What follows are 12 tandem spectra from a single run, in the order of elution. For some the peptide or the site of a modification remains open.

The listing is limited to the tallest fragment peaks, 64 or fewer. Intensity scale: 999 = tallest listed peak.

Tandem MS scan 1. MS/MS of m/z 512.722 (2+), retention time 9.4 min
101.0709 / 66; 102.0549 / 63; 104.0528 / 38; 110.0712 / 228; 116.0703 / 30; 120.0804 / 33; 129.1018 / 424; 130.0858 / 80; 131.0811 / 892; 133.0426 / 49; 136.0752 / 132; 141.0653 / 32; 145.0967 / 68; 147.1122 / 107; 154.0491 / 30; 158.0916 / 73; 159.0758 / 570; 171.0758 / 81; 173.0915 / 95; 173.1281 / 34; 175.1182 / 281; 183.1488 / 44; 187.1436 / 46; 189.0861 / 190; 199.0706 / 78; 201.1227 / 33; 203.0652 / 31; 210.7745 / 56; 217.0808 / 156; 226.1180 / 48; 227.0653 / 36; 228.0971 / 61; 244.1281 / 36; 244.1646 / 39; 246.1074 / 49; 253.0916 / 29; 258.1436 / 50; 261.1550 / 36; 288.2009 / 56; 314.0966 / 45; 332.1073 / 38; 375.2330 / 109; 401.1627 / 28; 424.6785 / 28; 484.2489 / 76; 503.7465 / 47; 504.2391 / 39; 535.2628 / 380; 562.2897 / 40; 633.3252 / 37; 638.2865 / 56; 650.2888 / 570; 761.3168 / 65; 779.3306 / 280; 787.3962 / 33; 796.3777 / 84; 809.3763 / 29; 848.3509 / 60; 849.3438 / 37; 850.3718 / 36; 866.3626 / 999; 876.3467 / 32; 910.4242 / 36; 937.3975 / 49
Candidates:
* SASEDC[Carbamidomethyl]SIR, firm, 99%
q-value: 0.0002
Explained peaks: [(102.0549, "immonium E"), (131.0811, "a2"), (133.0426, "immonium C(cam)"), (141.0653, "b2-H2O"), (158.0916, "y1-NH3"), (159.0758, "b2"), (173.1281, "int. SI-CO"), (175.1182, "y1"), (189.0861, "int. SE-CO"), (199.0706, "int. SE-H2O"), (201.1227, "int. SI"), (217.0808, "int. SE"), (228.0971, "b3-H2O"), (246.1074, "b3"), (288.2009, "y2"), (314.0966, "int. SED-H2O"), (332.1073, "int. SED"), (375.2330, "y3"), (424.6785, "y7-H2O++"), (535.2628, "y4"), (650.2888, "y5"), (761.3168, "y6-H2O"), (779.3306, "y6"), (848.3509, "y7-H2O"), (849.3438, "y7-NH3"), (866.3626, "y7"), (937.3975, "y8")]

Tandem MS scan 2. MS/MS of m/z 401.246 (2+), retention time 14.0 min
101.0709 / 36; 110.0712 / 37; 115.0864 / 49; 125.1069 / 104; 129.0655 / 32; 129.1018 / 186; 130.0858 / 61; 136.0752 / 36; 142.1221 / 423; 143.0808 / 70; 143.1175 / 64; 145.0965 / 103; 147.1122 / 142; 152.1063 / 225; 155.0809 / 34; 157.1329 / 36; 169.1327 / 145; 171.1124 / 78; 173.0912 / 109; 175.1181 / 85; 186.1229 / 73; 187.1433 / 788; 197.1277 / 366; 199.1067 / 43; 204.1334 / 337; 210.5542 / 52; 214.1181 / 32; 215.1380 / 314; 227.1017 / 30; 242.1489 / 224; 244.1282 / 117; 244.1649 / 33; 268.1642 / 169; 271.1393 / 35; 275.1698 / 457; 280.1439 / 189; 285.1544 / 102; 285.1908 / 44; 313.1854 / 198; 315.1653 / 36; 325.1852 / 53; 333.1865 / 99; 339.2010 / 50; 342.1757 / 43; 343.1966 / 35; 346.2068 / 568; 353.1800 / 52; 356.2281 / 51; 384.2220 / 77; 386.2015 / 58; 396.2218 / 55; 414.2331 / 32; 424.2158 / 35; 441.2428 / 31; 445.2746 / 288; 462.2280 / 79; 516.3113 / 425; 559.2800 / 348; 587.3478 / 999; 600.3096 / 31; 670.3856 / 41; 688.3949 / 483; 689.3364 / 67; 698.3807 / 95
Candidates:
* LTAAVAAGK, firm, 99%
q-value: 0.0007
Explained peaks: [(101.0709, "int. AG-CO"), (115.0864, "int. AA-CO"), (129.0655, "int. AG"), (129.1018, "y1-H2O"), (130.0858, "y1-NH3"), (143.0808, "int. AA"), (143.1175, "int. AV-CO"), (145.0965, "int. TA-CO"), (147.1122, "y1"), (155.0809, "int. TA-H2O"), (171.1124, "int. AV"), (173.0912, "int. TA"), (186.1229, "y2-H2O"), (187.1433, "a2"), (197.1277, "b2-H2O"), (204.1334, "y2"), (215.1380, "b2"), (242.1489, "int. AAV"), (244.1282, "int. TAA"), (268.1642, "b3-H2O"), (275.1698, "y3"), (313.1854, "int. AAVA"), (339.2010, "b4-H2O"), (343.1966, "int. TAAV"), (346.2068, "y4"), (445.2746, "y5"), (516.3113, "y6"), (587.3478, "y7"), (670.3856, "y8-H2O"), (688.3949, "y8")]

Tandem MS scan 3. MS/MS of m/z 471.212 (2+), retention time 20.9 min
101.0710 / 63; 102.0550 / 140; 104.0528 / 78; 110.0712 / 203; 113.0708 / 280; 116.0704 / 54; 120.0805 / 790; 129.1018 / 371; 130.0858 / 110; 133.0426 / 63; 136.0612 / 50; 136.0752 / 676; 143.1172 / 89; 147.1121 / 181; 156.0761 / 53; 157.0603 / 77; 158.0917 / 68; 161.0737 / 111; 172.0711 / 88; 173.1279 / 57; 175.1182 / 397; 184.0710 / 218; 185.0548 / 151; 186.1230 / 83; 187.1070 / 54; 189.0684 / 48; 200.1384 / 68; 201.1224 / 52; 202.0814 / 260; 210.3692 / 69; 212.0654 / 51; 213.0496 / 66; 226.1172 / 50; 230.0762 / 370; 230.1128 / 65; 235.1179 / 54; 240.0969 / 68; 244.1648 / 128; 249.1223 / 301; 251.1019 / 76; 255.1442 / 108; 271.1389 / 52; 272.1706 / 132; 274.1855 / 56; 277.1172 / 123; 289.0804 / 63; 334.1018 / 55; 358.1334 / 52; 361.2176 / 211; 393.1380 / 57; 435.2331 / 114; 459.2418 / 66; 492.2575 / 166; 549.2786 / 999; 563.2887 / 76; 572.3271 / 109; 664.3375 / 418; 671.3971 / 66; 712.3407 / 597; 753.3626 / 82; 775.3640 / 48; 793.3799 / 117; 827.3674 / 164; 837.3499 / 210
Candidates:
* NDYGMSVR, firm, 99%
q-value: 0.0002
Explained peaks: [(104.0528, "immonium M"), (136.0752, "immonium Y"), (158.0917, "y1-NH3"), (161.0737, "int. GM-CO"), (175.1182, "y1"), (187.1070, "int. SV"), (189.0684, "int. GM"), (202.0814, "a2"), (212.0654, "b2-H2O"), (213.0496, "b2-NH3"), (230.0762, "b2"), (274.1855, "y2"), (361.2176, "y3"), (393.1380, "b3"), (492.2575, "y4"), (549.2786, "y5"), (712.3407, "y6"), (827.3674, "y7")]

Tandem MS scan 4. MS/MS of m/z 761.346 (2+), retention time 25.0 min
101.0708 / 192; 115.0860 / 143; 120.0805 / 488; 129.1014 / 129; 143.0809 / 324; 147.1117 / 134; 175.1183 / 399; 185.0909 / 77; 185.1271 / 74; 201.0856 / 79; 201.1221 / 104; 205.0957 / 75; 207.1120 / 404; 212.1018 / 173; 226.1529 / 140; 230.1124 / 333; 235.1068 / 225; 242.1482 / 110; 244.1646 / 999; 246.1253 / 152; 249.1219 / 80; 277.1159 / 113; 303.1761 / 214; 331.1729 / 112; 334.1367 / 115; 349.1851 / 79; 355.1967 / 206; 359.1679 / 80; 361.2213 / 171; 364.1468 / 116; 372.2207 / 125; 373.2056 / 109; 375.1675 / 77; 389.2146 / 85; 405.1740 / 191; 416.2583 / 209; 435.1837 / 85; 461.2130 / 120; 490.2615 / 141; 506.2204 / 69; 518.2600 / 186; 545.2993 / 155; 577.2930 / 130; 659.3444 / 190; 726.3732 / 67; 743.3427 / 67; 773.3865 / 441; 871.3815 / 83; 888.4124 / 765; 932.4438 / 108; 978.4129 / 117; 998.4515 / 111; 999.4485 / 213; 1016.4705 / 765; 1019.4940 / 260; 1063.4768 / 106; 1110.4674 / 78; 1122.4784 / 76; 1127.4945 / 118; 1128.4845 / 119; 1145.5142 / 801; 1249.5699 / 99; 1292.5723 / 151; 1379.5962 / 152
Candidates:
* AASFEQDNNELQR, good, 90%
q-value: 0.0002
Explained peaks: [(101.0708, "immonium Q"), (115.0860, "a2"), (120.0805, "immonium F"), (143.0809, "b2"), (175.1183, "y1"), (207.1120, "int. SF-CO"), (212.1018, "b3-H2O"), (230.1124, "b3"), (235.1068, "int. SF"), (242.1482, "int. LQ"), (249.1219, "int. FE-CO"), (277.1159, "int. FE"), (303.1761, "y2"), (359.1679, "b4-H2O"), (364.1468, "int. SFE"), (405.1740, "int. FEQ"), (416.2583, "y3"), (435.1837, "int. ASFE"), (506.2204, "b5"), (545.2993, "y4"), (659.3444, "y5"), (773.3865, "y6"), (871.3815, "y7-NH3"), (888.4124, "y7"), (998.4515, "y8-H2O"), (999.4485, "y8-NH3"), (1016.4705, "y8"), (1127.4945, "y9-H2O"), (1128.4845, "y9-NH3"), (1145.5142, "y9"), (1292.5723, "y10")]

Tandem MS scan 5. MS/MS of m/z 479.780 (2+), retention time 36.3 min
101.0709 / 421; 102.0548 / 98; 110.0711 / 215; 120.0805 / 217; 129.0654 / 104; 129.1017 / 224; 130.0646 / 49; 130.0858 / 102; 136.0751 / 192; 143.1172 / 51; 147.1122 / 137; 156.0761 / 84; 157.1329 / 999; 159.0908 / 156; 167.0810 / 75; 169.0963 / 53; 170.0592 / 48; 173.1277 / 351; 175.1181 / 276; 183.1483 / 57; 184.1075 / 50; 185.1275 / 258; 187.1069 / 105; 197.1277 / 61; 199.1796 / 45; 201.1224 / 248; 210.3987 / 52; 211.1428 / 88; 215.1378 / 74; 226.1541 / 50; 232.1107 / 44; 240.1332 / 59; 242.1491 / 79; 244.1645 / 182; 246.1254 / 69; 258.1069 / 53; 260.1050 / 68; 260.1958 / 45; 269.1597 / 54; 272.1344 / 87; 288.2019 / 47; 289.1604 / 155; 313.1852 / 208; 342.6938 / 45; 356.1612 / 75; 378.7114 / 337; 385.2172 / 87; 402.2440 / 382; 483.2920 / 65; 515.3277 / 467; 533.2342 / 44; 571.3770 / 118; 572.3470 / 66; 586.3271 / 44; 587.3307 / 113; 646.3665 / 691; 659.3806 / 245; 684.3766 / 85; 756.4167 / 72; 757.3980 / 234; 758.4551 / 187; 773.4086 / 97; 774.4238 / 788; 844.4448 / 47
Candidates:
* AIQMILNR, firm, 99%
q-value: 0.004
Explained peaks: [(101.0709, "immonium Q"), (157.1329, "a2"), (175.1181, "y1"), (185.1275, "b2"), (232.1107, "int. QM-CO"), (242.1491, "int. IQ"), (260.1050, "int. QM"), (272.1344, "y2-NH3"), (289.1604, "y2"), (313.1852, "b3"), (385.2172, "y3-NH3"), (402.2440, "y3"), (515.3277, "y4"), (646.3665, "y5"), (757.3980, "y6-NH3"), (774.4238, "y6")]

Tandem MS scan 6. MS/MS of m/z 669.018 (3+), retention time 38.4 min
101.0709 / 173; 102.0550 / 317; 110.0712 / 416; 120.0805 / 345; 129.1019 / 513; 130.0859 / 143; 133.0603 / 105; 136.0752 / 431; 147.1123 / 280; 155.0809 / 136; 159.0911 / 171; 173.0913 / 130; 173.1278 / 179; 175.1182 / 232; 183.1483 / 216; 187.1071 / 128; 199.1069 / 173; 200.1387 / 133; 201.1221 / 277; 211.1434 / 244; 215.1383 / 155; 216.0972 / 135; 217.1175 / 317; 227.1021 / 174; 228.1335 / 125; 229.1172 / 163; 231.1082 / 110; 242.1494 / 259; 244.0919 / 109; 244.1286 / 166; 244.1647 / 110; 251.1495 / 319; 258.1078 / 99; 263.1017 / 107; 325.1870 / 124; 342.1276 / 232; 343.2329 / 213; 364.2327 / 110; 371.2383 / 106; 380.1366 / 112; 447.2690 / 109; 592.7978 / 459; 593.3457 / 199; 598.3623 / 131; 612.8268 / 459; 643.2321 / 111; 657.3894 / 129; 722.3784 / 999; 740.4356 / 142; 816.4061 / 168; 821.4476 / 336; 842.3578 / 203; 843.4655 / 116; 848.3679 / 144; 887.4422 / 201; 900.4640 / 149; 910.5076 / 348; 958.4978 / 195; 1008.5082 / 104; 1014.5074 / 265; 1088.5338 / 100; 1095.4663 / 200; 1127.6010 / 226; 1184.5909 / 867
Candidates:
* HLLTQEVPEDWDAKPVK, firm, 99%
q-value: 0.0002
Explained peaks: [(101.0709, "immonium Q"), (102.0550, "immonium E"), (110.0712, "immonium H"), (129.1019, "y1-H2O"), (130.0859, "y1-NH3"), (147.1123, "y1"), (159.0911, "immonium W"), (251.1495, "b2"), (342.1276, "int. PED"), (343.2329, "y3"), (364.2327, "b3"), (447.2690, "b4-H2O"), (592.7978, "y10++"), (643.2321, "int. PEDWD"), (657.3894, "y6"), (722.3784, "b6"), (821.4476, "b7"), (843.4655, "y7"), (958.4978, "y8"), (1184.5909, "y10")]

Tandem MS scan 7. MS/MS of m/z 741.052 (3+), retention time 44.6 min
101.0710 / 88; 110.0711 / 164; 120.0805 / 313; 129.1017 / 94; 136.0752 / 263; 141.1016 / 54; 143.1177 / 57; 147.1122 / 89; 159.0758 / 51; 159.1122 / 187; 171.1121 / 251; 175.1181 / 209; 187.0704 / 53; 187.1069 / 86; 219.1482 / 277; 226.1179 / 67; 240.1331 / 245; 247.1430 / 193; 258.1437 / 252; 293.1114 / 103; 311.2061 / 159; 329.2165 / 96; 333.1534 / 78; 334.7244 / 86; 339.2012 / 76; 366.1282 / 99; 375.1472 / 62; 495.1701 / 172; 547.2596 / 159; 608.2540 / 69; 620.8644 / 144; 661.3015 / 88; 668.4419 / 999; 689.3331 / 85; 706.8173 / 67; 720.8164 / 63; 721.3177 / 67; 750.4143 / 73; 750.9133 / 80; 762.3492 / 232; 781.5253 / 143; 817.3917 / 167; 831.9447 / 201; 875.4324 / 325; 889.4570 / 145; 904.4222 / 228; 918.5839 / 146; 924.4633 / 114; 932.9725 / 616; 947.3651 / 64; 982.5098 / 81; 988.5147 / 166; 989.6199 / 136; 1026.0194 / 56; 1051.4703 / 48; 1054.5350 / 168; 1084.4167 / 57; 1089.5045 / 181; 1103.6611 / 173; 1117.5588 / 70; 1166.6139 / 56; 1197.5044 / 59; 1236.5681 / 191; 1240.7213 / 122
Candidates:
* LGSVSDYC[Carbamidomethyl]VHNAHIPVVVVR, good, 90%
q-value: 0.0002
Explained peaks: [(110.0711, "immonium H"), (136.0752, "immonium Y"), (143.1177, "a2"), (159.1122, "int. SV-CO"), (171.1121, "b2"), (175.1181, "y1"), (187.1069, "int. SV"), (240.1331, "b3-H2O"), (258.1437, "b3"), (334.7244, "y6++"), (339.2012, "b4-H2O"), (366.1282, "int. SDY"), (608.2540, "b11-NH3++"), (620.8644, "y11++"), (668.4419, "y6"), (720.8164, "b13++"), (721.3177, "b13++ M+1"), (750.4143, "y13++"), (750.9133, "y13++ M+1"), (781.5253, "y7"), (831.9447, "y14++"), (889.4570, "y15++"), (918.5839, "y8"), (924.4633, "y16-NH3++"), (932.9725, "y16++"), (982.5098, "y17++"), (989.6199, "y9"), (1026.0194, "y18++"), (1054.5350, "y19++"), (1103.6611, "y10"), (1240.7213, "y11")]

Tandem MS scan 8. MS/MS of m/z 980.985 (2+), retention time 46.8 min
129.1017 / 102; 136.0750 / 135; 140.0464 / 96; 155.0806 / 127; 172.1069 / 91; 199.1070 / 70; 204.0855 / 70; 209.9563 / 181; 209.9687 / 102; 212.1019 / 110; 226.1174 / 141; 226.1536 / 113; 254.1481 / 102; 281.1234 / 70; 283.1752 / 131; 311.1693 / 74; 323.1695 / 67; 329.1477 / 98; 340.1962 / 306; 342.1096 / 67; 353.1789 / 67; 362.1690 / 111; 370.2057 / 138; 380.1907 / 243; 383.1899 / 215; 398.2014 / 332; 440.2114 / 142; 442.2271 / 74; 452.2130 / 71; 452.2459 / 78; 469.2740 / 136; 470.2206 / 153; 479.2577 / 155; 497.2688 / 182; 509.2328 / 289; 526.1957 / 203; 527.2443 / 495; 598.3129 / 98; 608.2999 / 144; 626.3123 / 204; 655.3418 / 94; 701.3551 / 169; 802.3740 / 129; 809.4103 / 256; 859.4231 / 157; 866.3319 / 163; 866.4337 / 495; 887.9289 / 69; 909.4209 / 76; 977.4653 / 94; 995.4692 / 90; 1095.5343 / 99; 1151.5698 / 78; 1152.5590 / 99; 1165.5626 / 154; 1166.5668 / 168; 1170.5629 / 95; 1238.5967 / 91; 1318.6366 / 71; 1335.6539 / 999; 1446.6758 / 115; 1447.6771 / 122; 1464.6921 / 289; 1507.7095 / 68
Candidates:
* VSGPGVEPSGVEPNKPTYF, firm, 99%
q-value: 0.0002
Explained peaks: [(136.0750, "immonium Y"), (155.0806, "int. GP"), (199.1070, "int. PT"), (212.1019, "int. PN"), (226.1174, "b3-H2O"), (226.1536, "int. KP"), (254.1481, "int. PGV"), (311.1693, "int. GPGV"), (323.1695, "b4-H2O"), (329.1477, "y2"), (340.1962, "int. PNK"), (362.1690, "int. PTY"), (370.2057, "a5"), (380.1907, "b5-H2O"), (383.1899, "int. PGVE"), (398.2014, "b5"), (440.2114, "int. VEPN"), (469.2740, "a6"), (470.2206, "int. PSGVE"), (479.2577, "b6-H2O"), (497.2688, "b6"), (509.2328, "y4-H2O"), (527.2443, "y4"), (598.3129, "a7"), (608.2999, "b7-H2O"), (626.3123, "b7"), (655.3418, "y5"), (701.3551, "int. PNKPTY"), (802.3740, "y15-NH3++"), (859.4231, "y16++"), (866.4337, "y7"), (887.9289, "y17++"), (977.4653, "y8-H2O"), (995.4692, "y8"), (1095.5343, "b12"), (1151.5698, "y10"), (1238.5967, "y11"), (1318.6366, "y12-NH3"), (1335.6539, "y12"), (1446.6758, "y13-H2O"), (1447.6771, "y13-NH3"), (1464.6921, "y13")]

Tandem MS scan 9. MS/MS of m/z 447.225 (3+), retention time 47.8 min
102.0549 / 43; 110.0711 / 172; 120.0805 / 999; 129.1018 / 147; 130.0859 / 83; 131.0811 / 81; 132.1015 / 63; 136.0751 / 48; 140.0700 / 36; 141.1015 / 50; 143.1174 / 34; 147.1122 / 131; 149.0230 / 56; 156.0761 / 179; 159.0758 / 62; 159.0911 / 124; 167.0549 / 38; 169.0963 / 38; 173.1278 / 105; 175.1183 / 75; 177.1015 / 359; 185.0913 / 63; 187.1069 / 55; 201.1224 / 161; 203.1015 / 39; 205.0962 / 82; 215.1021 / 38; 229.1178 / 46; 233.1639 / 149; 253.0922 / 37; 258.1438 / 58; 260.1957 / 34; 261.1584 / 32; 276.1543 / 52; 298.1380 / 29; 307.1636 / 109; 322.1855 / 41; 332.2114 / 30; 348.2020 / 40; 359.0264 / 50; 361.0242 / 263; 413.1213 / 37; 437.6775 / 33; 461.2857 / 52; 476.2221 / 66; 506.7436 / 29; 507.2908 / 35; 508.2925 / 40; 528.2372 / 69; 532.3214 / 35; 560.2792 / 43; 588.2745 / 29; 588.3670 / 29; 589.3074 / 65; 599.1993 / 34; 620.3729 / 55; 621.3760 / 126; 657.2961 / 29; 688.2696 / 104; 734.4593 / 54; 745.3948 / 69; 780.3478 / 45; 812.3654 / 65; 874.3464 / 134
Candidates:
* VDLSISHDGFLH, tentative, 45%
Explained peaks: [(110.0711, "immonium H"), (120.0805, "immonium F"), (156.0761, "y1"), (187.1069, "a2"), (215.1021, "b2"), (506.7436, "y9++"), (588.2745, "y5"), (812.3654, "y7")]

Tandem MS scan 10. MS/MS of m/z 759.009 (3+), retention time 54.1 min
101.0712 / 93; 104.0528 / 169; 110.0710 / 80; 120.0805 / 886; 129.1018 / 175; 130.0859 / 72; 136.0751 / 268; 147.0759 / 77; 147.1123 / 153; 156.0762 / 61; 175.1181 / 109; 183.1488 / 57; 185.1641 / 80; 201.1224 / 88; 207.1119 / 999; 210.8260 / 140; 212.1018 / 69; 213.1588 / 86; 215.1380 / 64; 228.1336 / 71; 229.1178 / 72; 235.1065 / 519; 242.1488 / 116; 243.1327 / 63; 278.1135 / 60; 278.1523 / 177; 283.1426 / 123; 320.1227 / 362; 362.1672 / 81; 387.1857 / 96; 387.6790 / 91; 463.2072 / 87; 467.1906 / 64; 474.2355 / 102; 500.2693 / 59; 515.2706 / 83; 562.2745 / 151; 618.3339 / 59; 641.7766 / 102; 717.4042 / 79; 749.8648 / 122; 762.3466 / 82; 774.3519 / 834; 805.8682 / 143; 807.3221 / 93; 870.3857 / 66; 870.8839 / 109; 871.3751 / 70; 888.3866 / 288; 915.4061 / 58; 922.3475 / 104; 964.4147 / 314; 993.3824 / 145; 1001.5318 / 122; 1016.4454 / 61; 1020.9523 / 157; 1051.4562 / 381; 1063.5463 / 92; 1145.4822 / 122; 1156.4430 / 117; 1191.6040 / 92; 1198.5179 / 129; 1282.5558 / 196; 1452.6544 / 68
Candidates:
* SFLGMESAGIHETC[Carbamidomethyl]YNSIMK, firm, 99%
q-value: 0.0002
Explained peaks: [(104.0528, "immonium M"), (110.0710, "immonium H"), (120.0805, "immonium F"), (129.1018, "y1-H2O"), (130.0859, "y1-NH3"), (136.0751, "immonium Y"), (147.1123, "y1"), (201.1224, "int. SI"), (207.1119, "a2"), (235.1065, "b2"), (242.1488, "int. AGI"), (278.1135, "int. YN"), (278.1523, "y2"), (641.7766, "y10++"), (762.3466, "y13++"), (805.8682, "y14++"), (870.3857, "y15++"), (870.8839, "y15++ M+1"), (915.4061, "y7"), (964.4147, "y17++"), (1016.4454, "y8"), (1020.9523, "y18++"), (1145.4822, "y9"), (1282.5558, "y10"), (1452.6544, "y12")]

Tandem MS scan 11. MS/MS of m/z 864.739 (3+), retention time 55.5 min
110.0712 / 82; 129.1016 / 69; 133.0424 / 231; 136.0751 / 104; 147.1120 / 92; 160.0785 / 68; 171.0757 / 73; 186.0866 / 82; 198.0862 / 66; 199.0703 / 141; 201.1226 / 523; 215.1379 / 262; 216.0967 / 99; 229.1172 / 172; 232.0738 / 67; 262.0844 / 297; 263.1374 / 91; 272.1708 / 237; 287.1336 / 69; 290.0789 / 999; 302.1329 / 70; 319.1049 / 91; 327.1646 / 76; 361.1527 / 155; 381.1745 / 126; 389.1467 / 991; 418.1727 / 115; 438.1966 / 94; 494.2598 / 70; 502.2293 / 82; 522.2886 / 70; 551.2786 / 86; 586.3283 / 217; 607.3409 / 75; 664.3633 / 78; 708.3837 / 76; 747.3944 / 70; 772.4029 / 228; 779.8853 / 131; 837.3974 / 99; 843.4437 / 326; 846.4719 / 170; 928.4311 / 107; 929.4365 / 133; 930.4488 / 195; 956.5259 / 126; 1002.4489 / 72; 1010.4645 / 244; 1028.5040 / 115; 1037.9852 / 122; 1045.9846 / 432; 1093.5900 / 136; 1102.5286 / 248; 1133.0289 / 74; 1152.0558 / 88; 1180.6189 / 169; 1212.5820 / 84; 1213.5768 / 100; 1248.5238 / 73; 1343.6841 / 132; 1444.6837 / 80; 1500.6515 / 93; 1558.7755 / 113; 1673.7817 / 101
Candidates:
* C[Carbamidomethyl]EVIAC[Carbamidomethyl]SVDSQYSHLAWTNVPR, firm, 99%
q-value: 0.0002
Explained peaks: [(110.0712, "immonium H"), (133.0424, "a1"), (136.0751, "immonium Y"), (198.0862, "int. SQ-H2O"), (201.1226, "int. EV-CO"), (216.0967, "int. SQ"), (229.1172, "int. EV"), (232.0738, "int. AC[Carbamidomethyl]"), (262.0844, "a2"), (272.1708, "y2"), (290.0789, "b2"), (302.1329, "int. SVD"), (319.1049, "int. AC[Carbamidomethyl]S"), (361.1527, "a3"), (389.1467, "b3"), (418.1727, "int. AC[Carbamidomethyl]SV"), (502.2293, "b4"), (586.3283, "y5"), (772.4029, "y6"), (779.8853, "y13++"), (837.3974, "y14++"), (843.4437, "y7"), (930.4488, "y16++"), (956.5259, "y8"), (1010.4645, "y17++"), (1045.9846, "y18++"), (1093.5900, "y9"), (1102.5286, "y19++"), (1152.0558, "y20++"), (1180.6189, "y10"), (1343.6841, "y11"), (1558.7755, "y13"), (1673.7817, "y14")]

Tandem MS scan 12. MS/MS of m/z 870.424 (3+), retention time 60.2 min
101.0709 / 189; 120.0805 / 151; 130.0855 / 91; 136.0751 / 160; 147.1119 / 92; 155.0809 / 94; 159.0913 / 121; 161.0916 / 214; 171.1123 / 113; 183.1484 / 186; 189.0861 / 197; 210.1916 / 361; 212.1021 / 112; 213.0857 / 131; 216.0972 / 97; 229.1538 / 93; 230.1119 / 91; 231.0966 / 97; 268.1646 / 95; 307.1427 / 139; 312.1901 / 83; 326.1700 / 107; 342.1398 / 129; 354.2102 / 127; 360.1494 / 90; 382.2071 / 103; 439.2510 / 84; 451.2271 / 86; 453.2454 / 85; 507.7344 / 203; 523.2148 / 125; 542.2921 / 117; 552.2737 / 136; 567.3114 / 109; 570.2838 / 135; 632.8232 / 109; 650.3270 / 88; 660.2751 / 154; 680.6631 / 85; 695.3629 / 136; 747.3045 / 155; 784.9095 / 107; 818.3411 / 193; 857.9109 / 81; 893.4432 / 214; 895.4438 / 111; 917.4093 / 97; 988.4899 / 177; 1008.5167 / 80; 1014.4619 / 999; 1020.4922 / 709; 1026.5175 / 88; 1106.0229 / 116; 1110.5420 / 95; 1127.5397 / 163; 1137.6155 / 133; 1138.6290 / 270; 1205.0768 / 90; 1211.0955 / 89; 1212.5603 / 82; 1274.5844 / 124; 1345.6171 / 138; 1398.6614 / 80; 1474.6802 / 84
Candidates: unknown

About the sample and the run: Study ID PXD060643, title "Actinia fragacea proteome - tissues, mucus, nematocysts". The sample originates from Actinia fragacea. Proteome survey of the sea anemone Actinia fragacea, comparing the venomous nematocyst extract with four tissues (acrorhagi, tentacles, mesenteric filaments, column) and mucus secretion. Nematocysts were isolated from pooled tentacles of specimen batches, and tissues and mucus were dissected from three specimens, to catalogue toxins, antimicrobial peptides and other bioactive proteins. Conditions of this sample: extract: SDT buffer protein extract, trypsin digest. Peptides were produced with trypsin as the protease. The mass spectrometer used for acquisition was Q Exactive HF.